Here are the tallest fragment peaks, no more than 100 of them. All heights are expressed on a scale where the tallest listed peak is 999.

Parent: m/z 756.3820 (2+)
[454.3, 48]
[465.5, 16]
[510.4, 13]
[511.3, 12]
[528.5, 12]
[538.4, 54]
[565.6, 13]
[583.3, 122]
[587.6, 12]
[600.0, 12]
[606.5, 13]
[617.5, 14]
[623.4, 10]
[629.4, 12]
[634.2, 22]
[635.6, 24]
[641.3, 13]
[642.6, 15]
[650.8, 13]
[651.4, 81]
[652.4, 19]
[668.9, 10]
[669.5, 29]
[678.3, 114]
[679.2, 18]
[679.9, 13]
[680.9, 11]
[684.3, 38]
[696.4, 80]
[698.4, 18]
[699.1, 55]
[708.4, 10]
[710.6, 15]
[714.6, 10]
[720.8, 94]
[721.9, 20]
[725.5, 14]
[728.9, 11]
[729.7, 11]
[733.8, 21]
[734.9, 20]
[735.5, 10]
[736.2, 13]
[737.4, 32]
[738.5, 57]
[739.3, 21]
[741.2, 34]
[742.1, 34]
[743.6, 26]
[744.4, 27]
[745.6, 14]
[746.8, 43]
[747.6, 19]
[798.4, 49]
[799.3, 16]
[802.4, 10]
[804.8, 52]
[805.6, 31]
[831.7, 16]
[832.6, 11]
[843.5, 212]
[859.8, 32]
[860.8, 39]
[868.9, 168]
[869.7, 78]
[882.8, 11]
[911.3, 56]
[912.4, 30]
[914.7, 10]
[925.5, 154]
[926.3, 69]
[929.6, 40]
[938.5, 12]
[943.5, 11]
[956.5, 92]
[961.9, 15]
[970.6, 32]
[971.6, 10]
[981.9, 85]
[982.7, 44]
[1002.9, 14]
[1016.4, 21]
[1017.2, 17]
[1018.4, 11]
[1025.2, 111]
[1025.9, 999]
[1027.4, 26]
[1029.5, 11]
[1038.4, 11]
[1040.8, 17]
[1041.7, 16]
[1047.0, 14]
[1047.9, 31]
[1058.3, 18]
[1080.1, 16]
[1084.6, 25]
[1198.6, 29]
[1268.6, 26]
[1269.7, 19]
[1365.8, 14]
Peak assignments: 454.3 y3 | 583.3 y4 | 696.4 y5 | 843.5 y6 | 956.5 y7 | 1084.6 y8 | 1198.6 y9 | 669.5 b6 | 929.6 b8 | 538.4 b5-H2O | 651.4 b6-H2O | 798.4 b7-H2O | 799.3 b7-H2O+i
Candidate: ELANQIFIEC[Carbamidomethyl]FK
Est. probability: 99%
Other candidates: none
Precursor error: +0.3 ppm; Protein: ATP-dependent RNA helicase ROK1 (ROK1, P45818); Protein positions: 203-214; Measured neutral mass: 1510.749 Da; Order not shown by the fragments: E1-A3, C10-K12

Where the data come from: The sample analysed here came from Saccharomyces cerevisiae. Digestion of the proteins employed trypsin. MS used: LTQ Orbitrap. Expect fragment mass errors of up to 0.5 m/z.